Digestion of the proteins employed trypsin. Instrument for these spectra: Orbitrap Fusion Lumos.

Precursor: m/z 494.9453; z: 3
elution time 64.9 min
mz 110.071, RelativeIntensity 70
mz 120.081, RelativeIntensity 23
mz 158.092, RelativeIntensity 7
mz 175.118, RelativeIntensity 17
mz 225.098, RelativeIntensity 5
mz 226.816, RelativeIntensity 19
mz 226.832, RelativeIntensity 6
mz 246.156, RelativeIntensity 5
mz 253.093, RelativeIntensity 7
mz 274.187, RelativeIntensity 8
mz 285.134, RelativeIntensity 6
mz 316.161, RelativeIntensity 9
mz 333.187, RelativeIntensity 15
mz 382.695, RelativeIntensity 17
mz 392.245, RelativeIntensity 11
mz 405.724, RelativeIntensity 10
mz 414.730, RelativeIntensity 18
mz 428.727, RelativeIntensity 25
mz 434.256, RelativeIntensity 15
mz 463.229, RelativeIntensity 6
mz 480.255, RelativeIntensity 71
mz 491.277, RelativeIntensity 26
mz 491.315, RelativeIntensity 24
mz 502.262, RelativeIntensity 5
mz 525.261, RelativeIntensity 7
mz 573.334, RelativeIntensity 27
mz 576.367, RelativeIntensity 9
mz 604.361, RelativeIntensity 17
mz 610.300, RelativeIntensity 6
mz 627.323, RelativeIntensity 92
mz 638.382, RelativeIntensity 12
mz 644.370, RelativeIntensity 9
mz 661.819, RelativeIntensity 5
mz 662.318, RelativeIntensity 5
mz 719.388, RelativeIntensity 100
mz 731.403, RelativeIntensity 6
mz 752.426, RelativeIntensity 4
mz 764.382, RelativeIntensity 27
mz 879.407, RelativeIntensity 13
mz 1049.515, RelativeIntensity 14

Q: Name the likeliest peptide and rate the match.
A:
1. [TMTpro]-SVFNSAGLEVR (99%)

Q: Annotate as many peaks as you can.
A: immonium F (120.081), y1-NH3 (158.092), y1 (175.118), y2 (274.187), b1 (392.245), b2 (491.315), y5 (573.334), b3 (638.382), y6 (644.370), y7 (731.403), b4 (752.426)
Likely also present: [TMTpro]-EGLDHFFSAR, 3+, precursor 494.93. Ions: y2 (246.156), y3 (333.187), y4 (480.255), b2 (491.277), b3 (604.361), y5 (627.323), b4 (719.388), y6 (764.382), y7 (879.407), y9 (1049.515)